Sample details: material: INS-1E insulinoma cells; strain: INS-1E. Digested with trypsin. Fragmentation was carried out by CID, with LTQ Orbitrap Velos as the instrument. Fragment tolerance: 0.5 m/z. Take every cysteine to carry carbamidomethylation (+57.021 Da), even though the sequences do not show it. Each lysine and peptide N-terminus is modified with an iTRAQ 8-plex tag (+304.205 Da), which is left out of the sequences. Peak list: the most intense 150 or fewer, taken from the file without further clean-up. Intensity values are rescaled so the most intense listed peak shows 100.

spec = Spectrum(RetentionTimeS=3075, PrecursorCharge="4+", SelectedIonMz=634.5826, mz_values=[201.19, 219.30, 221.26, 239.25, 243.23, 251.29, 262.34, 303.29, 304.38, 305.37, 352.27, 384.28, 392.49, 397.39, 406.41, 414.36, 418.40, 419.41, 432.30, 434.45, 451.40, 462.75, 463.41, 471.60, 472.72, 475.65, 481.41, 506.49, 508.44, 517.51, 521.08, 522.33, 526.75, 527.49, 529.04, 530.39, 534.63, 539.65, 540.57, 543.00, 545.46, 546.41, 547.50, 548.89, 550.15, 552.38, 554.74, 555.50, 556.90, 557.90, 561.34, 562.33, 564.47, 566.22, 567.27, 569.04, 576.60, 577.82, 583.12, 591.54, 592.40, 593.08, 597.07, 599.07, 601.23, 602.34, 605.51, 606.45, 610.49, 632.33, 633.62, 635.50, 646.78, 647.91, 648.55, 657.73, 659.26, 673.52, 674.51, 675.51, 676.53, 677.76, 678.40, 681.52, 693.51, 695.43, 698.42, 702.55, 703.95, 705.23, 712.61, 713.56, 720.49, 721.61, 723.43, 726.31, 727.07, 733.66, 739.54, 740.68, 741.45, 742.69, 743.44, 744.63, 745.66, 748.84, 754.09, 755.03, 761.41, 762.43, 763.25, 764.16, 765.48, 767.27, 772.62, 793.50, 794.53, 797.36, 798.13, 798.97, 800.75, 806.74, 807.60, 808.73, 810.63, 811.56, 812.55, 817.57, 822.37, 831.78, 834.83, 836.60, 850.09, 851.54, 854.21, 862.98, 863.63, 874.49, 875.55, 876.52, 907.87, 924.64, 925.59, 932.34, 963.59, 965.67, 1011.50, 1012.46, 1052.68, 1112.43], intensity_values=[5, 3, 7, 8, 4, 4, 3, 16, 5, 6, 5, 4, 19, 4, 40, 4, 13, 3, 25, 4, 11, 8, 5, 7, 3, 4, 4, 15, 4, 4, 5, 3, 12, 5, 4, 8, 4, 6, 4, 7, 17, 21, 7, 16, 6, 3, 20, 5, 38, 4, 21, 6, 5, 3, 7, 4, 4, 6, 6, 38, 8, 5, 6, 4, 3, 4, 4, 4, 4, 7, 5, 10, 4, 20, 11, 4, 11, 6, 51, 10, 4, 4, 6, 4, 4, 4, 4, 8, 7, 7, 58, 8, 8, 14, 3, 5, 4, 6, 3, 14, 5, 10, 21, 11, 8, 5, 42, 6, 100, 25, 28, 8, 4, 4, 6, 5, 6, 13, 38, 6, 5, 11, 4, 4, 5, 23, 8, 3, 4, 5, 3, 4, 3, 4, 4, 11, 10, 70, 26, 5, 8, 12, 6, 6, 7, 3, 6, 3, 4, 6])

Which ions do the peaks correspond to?
303.29 [y(3)], 432.30 [y(4)], 561.34 [y(5)], 632.33 [y(6)], 761.41 [y(7)], 874.49 [y(8)], 1011.50 [y(9)], 506.49 [y(9)++], 556.90 [y(10)++], 742.69 [y(13)++], 806.74 [y(14)++], 862.98 [y(15)++], 418.40 [b(1)], 546.41 [b(2)], 674.51 [b(3)], 811.56 [b(4)], 406.41 [b(4)++], 924.64 [b(5)], 591.54 [b(7)++], 647.91 [b(8)++], 712.61 [b(9)++], 763.25 [b(10)++], 554.74 [b(11)+++], 659.26 [b(14)+++], 743.44 [y(7)-H2O], 754.09 [b(10)-H2O++], 419.41 [b(1) isotope], 547.50 [b(2) isotope], 562.33 [y(5) isotope], 675.51 [b(3) isotope], 744.63 [y(7)-H2O isotope], 762.43 [y(7) isotope], 812.55 [b(4) isotope], 875.55 [y(8) isotope], 925.59 [b(5) isotope], 1012.46 [y(9) isotope]

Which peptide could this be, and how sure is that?
LQQHIQELETHLEAEEGAR
Estimated probability: 99%